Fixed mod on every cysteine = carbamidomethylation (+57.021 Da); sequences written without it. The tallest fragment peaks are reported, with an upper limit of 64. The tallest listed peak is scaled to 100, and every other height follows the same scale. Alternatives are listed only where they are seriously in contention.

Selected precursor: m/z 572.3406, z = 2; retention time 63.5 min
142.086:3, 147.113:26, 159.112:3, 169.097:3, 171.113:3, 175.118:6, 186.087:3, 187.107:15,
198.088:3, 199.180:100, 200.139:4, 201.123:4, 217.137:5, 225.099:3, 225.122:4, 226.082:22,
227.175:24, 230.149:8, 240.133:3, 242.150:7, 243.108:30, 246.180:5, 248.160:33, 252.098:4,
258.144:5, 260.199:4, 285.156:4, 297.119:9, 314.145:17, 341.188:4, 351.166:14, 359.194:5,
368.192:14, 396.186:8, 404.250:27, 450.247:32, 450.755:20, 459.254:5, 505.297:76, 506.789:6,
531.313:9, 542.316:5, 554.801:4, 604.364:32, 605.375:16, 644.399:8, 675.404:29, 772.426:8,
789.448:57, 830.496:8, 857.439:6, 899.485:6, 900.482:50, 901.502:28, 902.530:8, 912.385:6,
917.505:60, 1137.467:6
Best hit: LIQNAVTGVTK [99%]
PTMs: none; Chemical formula: C50H90N14O16; Precursor error: +0.6 ppm; Explained intensity: 72%; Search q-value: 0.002; Protein: Large ribosomal subunit protein uL6 (rplF, Q6MJ27); Location: 72-82; Protein's organism: Bdellovibrio bacteriovorus; Specificity: one end was not made by the enzyme; Residues whose order the peaks leave open: G8-V9
Assigned peaks:
- y1, 147.113
- int(AV), 171.113
- int(NA), 186.087
- a2, 199.180
- int(VT), 201.123
- b2, 227.175
- y2-H2O, 230.149
- int(VTG-H2O), 240.133
- int(IQ), 242.150
- int(QN), 243.108
- y2, 248.160
- int(VTG), 258.144
- int(NAV), 285.156
- int(QNA), 314.145
- int(TGVT), 359.194
- y4, 404.250
- y9-H2O++, 450.247
- y9++, 459.254
- y5, 505.297
- y10-H2O++, 506.789
- y6, 604.364
- y7, 675.404
- y8-NH3, 772.426
- y8, 789.448
- y9-H2O, 899.485
- y9-NH3, 900.482
- y9, 917.505

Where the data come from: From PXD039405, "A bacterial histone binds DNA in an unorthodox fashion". Conditions of this sample: organism: Bdellovibrio bacteriovorus; material: cells; extract: whole cell extract; method: Q Exactive, HCD, 120 min gradient. Digestion of the proteins employed trypsin. Ion dissociation was performed by HCD.